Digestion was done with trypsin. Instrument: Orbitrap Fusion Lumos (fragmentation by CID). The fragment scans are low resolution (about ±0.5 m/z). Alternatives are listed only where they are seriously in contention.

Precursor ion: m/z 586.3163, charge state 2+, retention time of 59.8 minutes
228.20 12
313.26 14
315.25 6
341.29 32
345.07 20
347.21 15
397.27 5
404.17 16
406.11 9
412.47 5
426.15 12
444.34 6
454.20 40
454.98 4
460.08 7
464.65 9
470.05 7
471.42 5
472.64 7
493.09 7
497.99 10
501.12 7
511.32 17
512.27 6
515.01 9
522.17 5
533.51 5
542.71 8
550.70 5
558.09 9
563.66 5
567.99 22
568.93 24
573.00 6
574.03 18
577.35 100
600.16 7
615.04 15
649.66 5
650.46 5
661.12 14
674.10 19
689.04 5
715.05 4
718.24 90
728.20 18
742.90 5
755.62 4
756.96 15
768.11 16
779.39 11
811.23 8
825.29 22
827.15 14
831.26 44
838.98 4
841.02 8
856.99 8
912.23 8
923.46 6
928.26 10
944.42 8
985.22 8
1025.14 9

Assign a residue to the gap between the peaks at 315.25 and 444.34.
gap=129.09; residue=glutamate (E); residue mass=129.04

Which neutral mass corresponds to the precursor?
Take the m/z, subtract 1.00728, multiply what remains by 2, and you get 1170.618 Da.

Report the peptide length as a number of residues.
The peptide has 10 residues.

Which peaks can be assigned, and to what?
  728.20 y6
  315.25 b3 +WGA
  444.34 b4 +E
  313.26 y3-H2O
  426.15 b4-H2O
  577.35 precursor-H2O(2+)

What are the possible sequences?
WGAEIFHALK, 99%

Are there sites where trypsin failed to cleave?
Missed sites: 0.

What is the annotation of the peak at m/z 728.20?
The ion observed at m/z 728.20 is y6. It represents the last 6 residues (IFHALK), charge 1+.

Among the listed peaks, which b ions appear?
b3 and b4.